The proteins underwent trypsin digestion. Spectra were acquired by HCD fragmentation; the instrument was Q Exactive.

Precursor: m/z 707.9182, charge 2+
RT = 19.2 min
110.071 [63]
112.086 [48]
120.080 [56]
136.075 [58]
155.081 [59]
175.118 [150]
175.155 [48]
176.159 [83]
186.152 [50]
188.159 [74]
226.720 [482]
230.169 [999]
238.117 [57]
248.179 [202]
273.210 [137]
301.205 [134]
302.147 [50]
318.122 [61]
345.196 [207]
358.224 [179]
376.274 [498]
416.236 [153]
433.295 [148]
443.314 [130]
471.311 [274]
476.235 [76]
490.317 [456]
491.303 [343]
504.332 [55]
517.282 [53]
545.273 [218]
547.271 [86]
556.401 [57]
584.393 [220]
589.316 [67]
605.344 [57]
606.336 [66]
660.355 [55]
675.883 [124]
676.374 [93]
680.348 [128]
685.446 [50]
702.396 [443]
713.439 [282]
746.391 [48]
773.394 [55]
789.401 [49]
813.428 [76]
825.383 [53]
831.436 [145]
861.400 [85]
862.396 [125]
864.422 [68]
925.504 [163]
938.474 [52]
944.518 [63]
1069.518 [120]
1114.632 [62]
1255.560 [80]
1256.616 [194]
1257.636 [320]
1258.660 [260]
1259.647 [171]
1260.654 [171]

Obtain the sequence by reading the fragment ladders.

Taking the precursor at m/z 707.9182 with its charge of 2+, we get a neutral mass of 1413.822 Da.

Beginning at water plus a proton (19.018), read the y ions from the C-terminus:
y1 376.274: +357.256 = K(+229.16)
y2 433.295: +57.021 = G
y3 490.317: +57.022 = G
y4 605.344: +115.027 = D
y5 702.396: +97.052 = P
y6 831.436: +129.040 = E
y7 944.518: +113.082 = L/I
y9 1114.632: +170.114 = perhaps A + V, or G + L/I (order unknown)
Mass difference, last y ion to MH+: 300.20 = A with the terminal +229.16

b series, read from the N-terminus, beginning at a proton (1.007):
b1 301.205: +300.198 = A with the terminal +229.16
b2 358.224: +57.019 = G
b3 471.311: +113.087 = L/I
b4 584.393: +113.082 = L/I
b5 713.439: +129.046 = E
b7 925.504: +212.065 = perhaps D + P (order unknown)
Whole peptide (MH+, less water) minus the last b ion: 471.31 = perhaps K(+229.16) + N (order unknown)

Matched peptide: (+229.16)-AGLIEPDGGK(+229.16). Calculated mass: 1413.823 Da. Note that the steps do not separate L from I.

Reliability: 99%
Interpreted peaks: intact tag (230.169) | y1+ (376.274) | y3+ (490.317) | y5+ (702.396) | b5+ (713.439) | b3+ (471.311) | b4+ (584.393) | b2+ (358.224) | b7+ (925.504) | y2+ (433.295) | y6+ (831.436) | a1+ (273.210) | b1+ (301.205) | a3+ (443.314) | y6-H2O+ (813.428) | y7+ (944.518) | y9+ (1114.632) | a4+ (556.401) | y4+ (605.344) | a5+ (685.446)